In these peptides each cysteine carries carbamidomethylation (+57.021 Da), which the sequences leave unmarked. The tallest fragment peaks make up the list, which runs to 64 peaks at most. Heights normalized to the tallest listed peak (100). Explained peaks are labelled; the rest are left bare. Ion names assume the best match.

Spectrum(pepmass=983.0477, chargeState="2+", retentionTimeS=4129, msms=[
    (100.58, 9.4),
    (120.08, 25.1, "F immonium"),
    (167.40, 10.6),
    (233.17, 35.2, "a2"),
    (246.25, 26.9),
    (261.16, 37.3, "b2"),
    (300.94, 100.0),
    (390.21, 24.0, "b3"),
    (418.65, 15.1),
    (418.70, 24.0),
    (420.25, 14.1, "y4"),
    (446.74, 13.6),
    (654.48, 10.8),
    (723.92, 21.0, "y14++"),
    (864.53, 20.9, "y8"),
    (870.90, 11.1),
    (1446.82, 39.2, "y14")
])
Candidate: FLEEPEGTVVAFLLTTAK, 0.90
Monoisotopic mass: 1964.0506 Da; Precursor error: +15.4 ppm; Observed mass: 1964.081 Da; Order not fixed by the main ion series: F1-L2, P5-V10, A11-L14, T15-K18

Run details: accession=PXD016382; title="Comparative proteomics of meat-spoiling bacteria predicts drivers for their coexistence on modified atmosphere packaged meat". The sample: material: bacterial cells; medium: meat simulation medium; time: exponential growth phase. Proteins were digested with trypsin. Acquisition: HCD on Q Exactive HF-X.